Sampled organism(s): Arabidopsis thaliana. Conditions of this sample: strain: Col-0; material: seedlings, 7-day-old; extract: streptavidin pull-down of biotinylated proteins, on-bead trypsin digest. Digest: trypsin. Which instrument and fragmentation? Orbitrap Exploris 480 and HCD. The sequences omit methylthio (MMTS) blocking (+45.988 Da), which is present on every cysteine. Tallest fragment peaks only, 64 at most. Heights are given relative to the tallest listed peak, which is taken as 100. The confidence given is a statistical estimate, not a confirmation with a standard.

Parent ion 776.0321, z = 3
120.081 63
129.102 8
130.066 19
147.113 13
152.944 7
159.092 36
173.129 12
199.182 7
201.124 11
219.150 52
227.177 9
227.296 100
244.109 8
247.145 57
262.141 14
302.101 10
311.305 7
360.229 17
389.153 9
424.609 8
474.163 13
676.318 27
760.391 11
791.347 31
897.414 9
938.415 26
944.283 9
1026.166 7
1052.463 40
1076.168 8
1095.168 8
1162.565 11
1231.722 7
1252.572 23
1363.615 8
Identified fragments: 120.081 is immonium F | 129.102 is y1-H2O | 147.113 is y1 | 159.092 is immonium W | 173.129 is internal SI-CO | 199.182 is internal II-CO | 201.124 is internal SI | 219.150 is a2 | 227.177 is internal II | 244.109 is internal GW | 247.145 is b2 | 262.141 is y2 | 302.101 is internal GDE | 360.229 is b3 | 474.163 is internal DDGW | 676.318 is y6 | 760.391 is b7 | 791.347 is y7 | 938.415 is y8 | 1052.463 is y9 | 1252.572 is y11 | 1363.615 is y12-NH3
First choice: FVIIDDGWQSINFDGDELDK
Match confidence: firm, 99%
Not ruled out: none
Calculated monoisotopic mass: 2325.0801 Da
Error: -2.4 ppm
Matched intensity: 71%
Cleavages seen: 10 of 19
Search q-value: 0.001